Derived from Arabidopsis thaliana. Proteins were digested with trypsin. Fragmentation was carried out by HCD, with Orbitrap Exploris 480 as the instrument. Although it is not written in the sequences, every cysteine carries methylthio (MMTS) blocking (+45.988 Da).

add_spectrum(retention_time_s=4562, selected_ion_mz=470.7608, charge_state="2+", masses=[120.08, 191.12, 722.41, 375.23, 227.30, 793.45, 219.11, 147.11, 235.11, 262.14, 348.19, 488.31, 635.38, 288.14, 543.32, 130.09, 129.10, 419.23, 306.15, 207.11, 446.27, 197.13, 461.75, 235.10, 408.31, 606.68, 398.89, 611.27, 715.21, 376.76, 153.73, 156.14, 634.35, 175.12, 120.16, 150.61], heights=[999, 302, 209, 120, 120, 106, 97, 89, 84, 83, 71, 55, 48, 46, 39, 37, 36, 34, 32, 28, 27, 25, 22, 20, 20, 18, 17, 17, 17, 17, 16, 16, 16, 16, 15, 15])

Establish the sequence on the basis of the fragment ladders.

The precursor at m/z 470.7608 with charge 2+ has a neutral mass of 939.507 Da.

Take water plus a proton (19.018) as the start and read the y series from the C-terminus:
y1 147.11: +128.09 = K
y2 262.14: +115.03 = D
y3 375.23: +113.09 = L/I
y4 488.31: +113.08 = L/I
y5 635.38: +147.07 = F
y6 722.41: +87.03 = S
y7 793.45: +71.04 = A
Last y -> MH+ (whole peptide): 147.06 = F

The b ions, taken from the N-terminus, build up from a proton (1.007):
b2 219.11: +218.10 = a mass that would fit A + F
b3 306.15: +87.04 = S

With a calculated mass of 939.507 Da, FASFILDK is the matched peptide. Caveat: nothing in these steps tells L from I.

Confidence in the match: good
Assigned peaks: immonium F at 120.08, y1-H2O at 129.10, y1-NH3 at 130.09, y1 at 147.11, a2 at 191.12, internal-SF-CO at 207.11, b2 at 219.11, internal-SF at 235.11, y2 at 262.14, b3-H2O at 288.14, b3 at 306.15, internal-SFI at 348.19, y3 at 375.23, internal-ASFI at 419.23, y4 at 488.31, y5 at 635.38, y6 at 722.41, y7 at 793.45